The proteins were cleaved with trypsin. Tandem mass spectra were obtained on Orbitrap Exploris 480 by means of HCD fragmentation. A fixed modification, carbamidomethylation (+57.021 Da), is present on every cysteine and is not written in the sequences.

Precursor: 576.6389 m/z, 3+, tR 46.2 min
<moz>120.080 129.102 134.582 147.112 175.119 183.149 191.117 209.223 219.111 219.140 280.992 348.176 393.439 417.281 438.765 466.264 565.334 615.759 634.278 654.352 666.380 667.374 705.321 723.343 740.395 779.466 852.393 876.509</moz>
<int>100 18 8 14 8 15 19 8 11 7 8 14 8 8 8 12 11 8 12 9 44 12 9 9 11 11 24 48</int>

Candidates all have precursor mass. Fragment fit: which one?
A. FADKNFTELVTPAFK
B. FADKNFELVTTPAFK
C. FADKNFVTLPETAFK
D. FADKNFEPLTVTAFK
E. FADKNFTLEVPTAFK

Answer: D, FADKNFEPLTVTAFK. Counting the matched b and y ions gives 3 for A, 6 for B, 4 for C, 10 for D and 4 for E.

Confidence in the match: confident, 99%
Peak annotations: 120.080 = immonium F | 129.102 = y(1)-H2O | 147.112 = y(1) | 191.117 = a(2) | 219.111 = b(2) | 438.765 = y(8)^2 | 466.264 = y(4) | 565.334 = y(5) | 666.380 = y(6) | 723.343 = b(6) | 779.466 = y(7) | 852.393 = b(7) | 876.509 = y(8)